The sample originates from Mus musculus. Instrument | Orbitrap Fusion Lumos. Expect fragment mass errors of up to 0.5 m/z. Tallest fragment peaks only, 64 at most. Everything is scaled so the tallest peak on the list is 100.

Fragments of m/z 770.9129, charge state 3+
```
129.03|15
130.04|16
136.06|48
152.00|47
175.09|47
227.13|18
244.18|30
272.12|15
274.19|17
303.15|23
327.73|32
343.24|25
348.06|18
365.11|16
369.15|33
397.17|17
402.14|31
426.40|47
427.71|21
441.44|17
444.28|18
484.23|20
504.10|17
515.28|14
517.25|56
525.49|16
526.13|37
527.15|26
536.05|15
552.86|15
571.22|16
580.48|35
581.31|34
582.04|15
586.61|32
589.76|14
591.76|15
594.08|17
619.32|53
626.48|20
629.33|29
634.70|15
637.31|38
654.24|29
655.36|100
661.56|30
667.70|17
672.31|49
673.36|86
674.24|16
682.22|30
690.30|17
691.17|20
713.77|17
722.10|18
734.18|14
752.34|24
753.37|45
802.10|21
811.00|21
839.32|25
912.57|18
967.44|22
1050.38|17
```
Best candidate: DSGHEES(+79.97)DQT(+79.97)DS(+79.97)EHDVQR
Posterior probability: 99%
Modified residues: phosphorylation on S7, phosphorylation on T10 and phosphorylation on S12; Elemental formula: C79H122N27O48P3; Calculated monoisotopic mass: 2309.7148 Da; From protein: Protocadherin-19 (Pcdh19, Q80TF3); Residues: 906-923; Taxon: Mus musculus; Precursor neutral mass: 2309.717 Da
Interpreted peaks:
```
129.03|15 [?]
130.04|16 [?]
136.06|48 [?]
152.00|47 [?]
175.09|47 [y1]
227.13|18 [?]
244.18|30 [?]
272.12|15 [?]
274.19|17 [?]
303.15|23 [y2]
327.73|32 [y5++]
343.24|25 [?]
348.06|18 [?]
365.11|16 [?]
369.15|33 [?]
397.17|17 [b4]
402.14|31 [y3]
426.40|47 [?]
427.71|21 [?]
441.44|17 [?]
444.28|18 [?]
484.23|20 [b9-H3PO4++ or y8-H3PO4++]
504.10|17 [?]
515.28|14 [?]
517.25|56 [y4]
525.49|16 [?]
526.13|37 [b5]
527.15|26 [?]
536.05|15 [?]
552.86|15 [?]
571.22|16 [?]
580.48|35 [?]
581.31|34 [?]
582.04|15 [?]
586.61|32 [?]
589.76|14 [?]
591.76|15 [?]
594.08|17 [?]
619.32|53 [?]
626.48|20 [?]
629.33|29 [?]
634.70|15 [?]
637.31|38 [?]
654.24|29 [y5]
655.36|100 [?]
661.56|30 [?]
667.70|17 [?]
672.31|49 [b11-H2O++]
673.36|86 [?]
674.24|16 [?]
682.22|30 [?]
690.30|17 [?]
691.17|20 [?]
713.77|17 [?]
722.10|18 [?]
734.18|14 [?]
752.34|24 [?]
753.37|45 [?]
802.10|21 [?]
811.00|21 [?]
839.32|25 [b8-H3PO4]
912.57|18 [?]
967.44|22 [?]
1050.38|17 [?]
```